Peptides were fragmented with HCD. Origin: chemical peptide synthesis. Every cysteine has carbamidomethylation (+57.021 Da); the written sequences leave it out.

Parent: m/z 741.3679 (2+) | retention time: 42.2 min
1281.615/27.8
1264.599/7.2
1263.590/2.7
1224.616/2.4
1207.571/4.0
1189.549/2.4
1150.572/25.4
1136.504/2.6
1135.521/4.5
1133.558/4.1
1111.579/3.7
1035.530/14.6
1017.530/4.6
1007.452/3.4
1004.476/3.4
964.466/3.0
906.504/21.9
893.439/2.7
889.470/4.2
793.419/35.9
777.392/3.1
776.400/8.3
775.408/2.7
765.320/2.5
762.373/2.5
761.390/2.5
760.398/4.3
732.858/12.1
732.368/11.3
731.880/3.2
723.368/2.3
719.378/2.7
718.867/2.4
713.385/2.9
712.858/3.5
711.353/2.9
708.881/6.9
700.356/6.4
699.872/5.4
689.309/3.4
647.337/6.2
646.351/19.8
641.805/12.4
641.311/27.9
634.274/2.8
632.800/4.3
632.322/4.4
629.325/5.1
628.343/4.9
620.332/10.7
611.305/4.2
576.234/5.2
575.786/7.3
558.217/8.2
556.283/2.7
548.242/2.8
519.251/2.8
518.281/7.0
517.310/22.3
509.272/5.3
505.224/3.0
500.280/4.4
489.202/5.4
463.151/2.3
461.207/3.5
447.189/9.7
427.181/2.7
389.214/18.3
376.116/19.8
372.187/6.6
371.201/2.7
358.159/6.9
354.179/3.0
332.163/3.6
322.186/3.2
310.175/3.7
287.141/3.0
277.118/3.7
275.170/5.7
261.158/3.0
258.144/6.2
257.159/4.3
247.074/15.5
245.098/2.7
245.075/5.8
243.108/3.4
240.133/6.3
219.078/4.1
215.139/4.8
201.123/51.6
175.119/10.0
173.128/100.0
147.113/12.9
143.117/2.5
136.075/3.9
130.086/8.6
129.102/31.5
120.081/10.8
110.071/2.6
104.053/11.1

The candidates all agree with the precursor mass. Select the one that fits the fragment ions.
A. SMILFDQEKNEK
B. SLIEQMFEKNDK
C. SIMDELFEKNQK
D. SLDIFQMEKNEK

Answer: C (SIMDELFEKNQK).

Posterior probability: 99%
Matched peaks: a2 = 173.128 | b2 = 201.123 | y6 = 793.419 | y1-H2O = 129.102 | y10++ = 641.311 | y10 = 1281.615 | y9 = 1150.572 | y4 = 517.310 | y7 = 906.504 | y5 = 646.351 | internal-MDE = 376.116 | y3 = 389.214 | internal-MD = 247.074 | y1 = 147.113 | precursor-NH3++ = 732.858 | precursor-H2O++ = 732.368 | immonium M = 104.053 | immonium F = 120.081 | b4 = 447.189 | y1-NH3 = 130.086 | y6-NH3 = 776.400 | b5-H2O = 558.217 | y9++ = 575.786 | y10-NH3 = 1264.599 | y8++ = 518.281 | internal-DEL = 358.159 | y3-NH3 = 372.187 | y2-NH3 = 258.144 | internal-DE = 245.075 | y2 = 275.170 | internal-IMDE = 489.202 | y8-H2O++ = 509.272 | b5 = 576.234 | y5-NH3 = 629.325 | y5-H2O = 628.343 | y8-H2O = 1017.530 | y4-NH3 = 500.280 | y2-H2O = 257.159 | y10-NH3++ = 632.800 | y7-NH3 = 889.470 | y9-NH3 = 1133.558 | internal-MD-CO = 219.078 | b10 = 1207.571 | internal-FE = 277.118 | b3 = 332.163 | b6 = 689.309 | internal-NQ = 243.108 | internal-LF = 261.158 | internal-FEKN = 519.251 | y10-H2O = 1263.590 | y6-H2O = 775.408 | y3-H2O = 371.201 | b10-H2O = 1189.549